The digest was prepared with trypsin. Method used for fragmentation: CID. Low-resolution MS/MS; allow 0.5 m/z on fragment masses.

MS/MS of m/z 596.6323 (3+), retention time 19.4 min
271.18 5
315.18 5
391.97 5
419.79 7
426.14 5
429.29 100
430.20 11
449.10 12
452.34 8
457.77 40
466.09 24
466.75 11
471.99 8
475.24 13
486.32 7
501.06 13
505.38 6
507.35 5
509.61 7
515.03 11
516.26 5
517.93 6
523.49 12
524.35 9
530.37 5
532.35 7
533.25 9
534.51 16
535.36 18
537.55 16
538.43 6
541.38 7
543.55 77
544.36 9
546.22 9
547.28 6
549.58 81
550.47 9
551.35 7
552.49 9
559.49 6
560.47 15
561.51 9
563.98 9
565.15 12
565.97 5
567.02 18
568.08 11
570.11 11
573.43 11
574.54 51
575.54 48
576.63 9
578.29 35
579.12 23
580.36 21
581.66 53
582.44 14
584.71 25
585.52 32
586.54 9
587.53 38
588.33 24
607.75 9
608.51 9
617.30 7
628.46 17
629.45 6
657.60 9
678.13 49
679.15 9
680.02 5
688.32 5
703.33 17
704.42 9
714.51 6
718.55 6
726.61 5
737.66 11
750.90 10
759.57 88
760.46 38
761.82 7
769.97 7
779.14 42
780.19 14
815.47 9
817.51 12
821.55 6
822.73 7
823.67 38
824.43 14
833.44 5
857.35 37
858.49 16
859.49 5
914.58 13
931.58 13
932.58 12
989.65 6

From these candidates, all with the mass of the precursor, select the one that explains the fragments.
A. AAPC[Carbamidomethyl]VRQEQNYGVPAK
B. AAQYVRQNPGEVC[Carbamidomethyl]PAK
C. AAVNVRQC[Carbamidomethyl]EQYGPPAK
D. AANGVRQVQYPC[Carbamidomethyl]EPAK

Final answer: B, AAQYVRQNPGEVC[Carbamidomethyl]PAK.

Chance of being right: 99%
Fragment matches: 315.18 (y3) | 475.24 (y4) | 574.54 (y5) | 703.33 (y6) | 857.35 (y8) | 429.29 (y8²⁺) | 486.32 (y9²⁺) | 628.46 (y11²⁺) | 678.13 (y12²⁺) | 759.57 (y13²⁺) | 823.67 (y14²⁺) | 549.58 (y14³⁺) | 271.18 (b3) | 533.25 (b5) | 817.51 (b7) | 931.58 (b8) | 515.03 (b9²⁺) | 543.55 (b10²⁺) | 607.75 (b11²⁺) | 657.60 (b12²⁺) | 737.66 (b13²⁺) | 821.55 (b15²⁺) | 704.42 (y6 isotope) | 858.49 (y8 isotope)